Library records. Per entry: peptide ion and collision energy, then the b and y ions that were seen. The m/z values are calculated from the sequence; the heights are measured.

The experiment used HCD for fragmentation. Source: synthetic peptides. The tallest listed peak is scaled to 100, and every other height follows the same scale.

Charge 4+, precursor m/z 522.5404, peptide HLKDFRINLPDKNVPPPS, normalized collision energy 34
106.050 3 y(1)
203.103 85 y(2)
251.150 43 b(2)
300.155 43 y(3)
379.245 1 b(3)
379.889 2 b(9)³⁺
397.208 22 y(4)
399.224 3 b(6)²⁺
412.240 3 b(10)³⁺
493.281 7 b(12)³⁺
494.272 24 b(4)
496.277 2 y(5)
512.788 16 b(8)²⁺
531.295 21 b(13)³⁺
531.963 8 y(14)³⁺
532.293 2 y(10)²⁺
564.318 100 b(14)³⁺
569.330 31 b(9)²⁺
596.669 26 b(15)³⁺
617.856 3 b(10)²⁺
629.020 14 b(16)³⁺
675.370 22 b(11)²⁺
739.417 33 b(12)²⁺
796.439 6 b(13)²⁺
797.442 2 b(6)
845.973 2 b(14)²⁺
1137.653 2 b(9)

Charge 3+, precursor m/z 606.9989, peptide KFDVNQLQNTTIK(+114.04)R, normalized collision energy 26
175.119 7 y(1)
276.171 4 b(2)
302.658 7 b(5)²⁺
316.198 2 y(4)²⁺
366.687 22 b(6)²⁺
391.198 5 b(3)
417.257 21 y(2)
423.229 11 b(7)²⁺
423.743 11 y(6)²⁺
487.259 9 b(8)²⁺
487.773 11 y(7)²⁺
490.266 15 b(4)
530.341 34 y(3)
544.280 7 b(9)²⁺
594.804 18 b(10)²⁺
604.309 13 b(5)
631.389 73 y(4)
665.365 3 y(10)²⁺
732.367 49 b(6)
772.413 4 y(12)²⁺
845.452 43 b(7)
845.947 5 y(13)²⁺
846.479 100 y(6)
973.510 25 b(8)
974.538 41 y(7)
1087.553 10 b(9)

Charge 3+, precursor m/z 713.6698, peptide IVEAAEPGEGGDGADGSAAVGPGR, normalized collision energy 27
175.119 3 y(1)
213.160 17 b(2)
329.193 23 y(3)
342.202 13 b(3)
386.215 100 y(4)
413.239 12 b(4)
484.277 22 b(5)
485.283 51 y(5)
556.320 46 y(6)
613.319 62 b(6)
622.287 4 y(15)²⁺
627.357 30 y(7)
710.372 3 b(7)
763.845 96 y(18)²⁺
767.393 3 b(8)
771.411 34 y(9)
828.366 6 y(19)²⁺
886.438 40 y(10)
896.436 9 b(9)
957.475 6 y(11)
1010.479 1 b(11)
1014.496 9 y(12)
1125.506 2 b(12)
1129.523 3 y(13)
1182.527 4 b(13)
1243.566 3 y(15)
1253.564 4 b(14)

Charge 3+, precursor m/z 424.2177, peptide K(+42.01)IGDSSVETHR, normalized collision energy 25
175.119 13 y(1)
207.116 4 y(3)²⁺
284.197 12 b(2)
312.178 11 y(2)
321.172 11 y(5)²⁺
364.688 12 y(6)²⁺
408.204 18 y(7)²⁺
413.226 41 y(3)
456.245 4 b(4)
494.228 100 y(9)²⁺
542.268 85 y(4)
543.277 20 b(5)
550.770 20 y(10)²⁺
630.309 15 b(6)
641.337 17 y(5)
728.369 4 y(6)

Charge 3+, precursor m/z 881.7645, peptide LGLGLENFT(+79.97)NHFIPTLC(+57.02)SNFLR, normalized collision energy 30
171.113 9 b(2)
175.119 4 y(1)
284.197 6 b(3)
341.218 13 b(4)
454.302 3 b(5)
554.284 25 y(9)²⁺
583.345 2 b(6)
636.346 6 y(5)
638.790 7 b(11)²⁺
712.324 14 b(12)²⁺
768.866 4 b(13)²⁺
796.377 15 y(6)
844.456 3 b(8)
909.461 8 y(7)
1010.509 8 y(8)
1030.974 6 y(16)²⁺
1095.495 9 y(17)²⁺
1107.562 100 y(9)
1152.038 8 y(18)²⁺
1180.548 15 y(19)²⁺
1220.646 11 y(10)
1265.601 4 y(21)²⁺
1367.714 8 y(11)